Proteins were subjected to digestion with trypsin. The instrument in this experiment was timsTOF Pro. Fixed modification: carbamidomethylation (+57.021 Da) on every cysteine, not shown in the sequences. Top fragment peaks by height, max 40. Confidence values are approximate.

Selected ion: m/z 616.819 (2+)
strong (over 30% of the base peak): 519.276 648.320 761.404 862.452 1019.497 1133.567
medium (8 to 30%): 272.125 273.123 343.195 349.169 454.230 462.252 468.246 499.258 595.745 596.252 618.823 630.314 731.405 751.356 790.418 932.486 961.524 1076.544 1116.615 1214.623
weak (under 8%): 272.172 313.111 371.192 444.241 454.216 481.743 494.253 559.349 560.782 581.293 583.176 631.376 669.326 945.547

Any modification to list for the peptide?
The answer is no.

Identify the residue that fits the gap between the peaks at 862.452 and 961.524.
The residue matching the gap of 99.072 is valine (V), residue mass 99.068.

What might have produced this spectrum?
VGDVTLEGLDSK, 99%

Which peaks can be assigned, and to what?
* 272.125 = b(3)
* 343.195 = a(4)
* 349.169 = y(3)
* 371.192 = b(4)
* 444.241 = y(4)-H2O
* 454.230 = b(5)-H2O
* 462.252 = y(4)
* 519.276 = y(5)
* 630.314 = y(6)-H2O
* 648.320 = y(6)
* 761.404 = y(7)
* 862.452 = y(8)
* 961.524 = y(9)
* 1076.544 = y(10)
* 1133.567 = y(11)

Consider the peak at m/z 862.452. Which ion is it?
m/z 862.452 = y(8); the last 8 residues (TLEGLDSK), charge 1+.